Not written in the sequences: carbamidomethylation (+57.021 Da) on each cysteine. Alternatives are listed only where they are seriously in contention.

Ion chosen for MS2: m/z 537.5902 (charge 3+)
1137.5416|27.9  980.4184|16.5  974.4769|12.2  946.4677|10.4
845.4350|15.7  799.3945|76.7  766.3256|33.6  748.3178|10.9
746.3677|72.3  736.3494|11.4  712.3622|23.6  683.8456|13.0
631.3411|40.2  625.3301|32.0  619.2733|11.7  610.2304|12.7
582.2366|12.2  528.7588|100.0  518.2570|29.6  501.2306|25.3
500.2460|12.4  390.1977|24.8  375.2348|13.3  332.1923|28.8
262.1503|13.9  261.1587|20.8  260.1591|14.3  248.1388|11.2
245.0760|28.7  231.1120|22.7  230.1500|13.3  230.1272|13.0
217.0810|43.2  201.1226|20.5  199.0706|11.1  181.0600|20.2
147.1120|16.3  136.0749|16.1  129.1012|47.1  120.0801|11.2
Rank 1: DETKYEVDLQNEK [99%]
PTMs: none
Chemical formula: C68H107N17O28
Bond coverage: 9 of 12
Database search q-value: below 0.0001
From protein: Uncharacterized protein (KIW84_064008, A0A9D4WBJ9)
Location: 108-120
Organism: Pisum sativum
Observed mass: 1609.749 Da
Residues the ladder does not order: D1-E2, T3-K4, N11-E12
Annotation:
m/z 129.1012: y1-H2O
m/z 136.0749: Imm-Y
m/z 147.1120: y1
m/z 217.0810: a2
m/z 230.1500: int(TK)
m/z 245.0760: b2
m/z 390.1977: y3
m/z 500.2460: y4-H2O
m/z 501.2306: y4-NH3
m/z 518.2570: y4
m/z 619.2733: b5-H2O
m/z 631.3411: y5
m/z 683.8456: y11 2+
m/z 746.3677: y6
m/z 748.3178: b6-H2O
m/z 766.3256: b6
m/z 845.4350: y7
m/z 974.4769: y8
m/z 980.4184: b8
m/z 1137.5416: y9
Likely also present: QFSSSYLSR (2+, m/z 537.76): y2 262.1503, y3 375.2348, y5 625.3301, y6 712.3622, y7 799.3945, y8 946.4677

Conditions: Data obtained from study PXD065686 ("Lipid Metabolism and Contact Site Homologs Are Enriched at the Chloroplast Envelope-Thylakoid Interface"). The sample was obtained from Lathyrus oleraceus. Sample conditions: material: chloroplast membrane fraction; extract: sucrose gradient membrane fraction, in-gel tryptic digest. Proteins were proteolysed with trypsin. The mass spectrometer was Orbitrap Eclipse.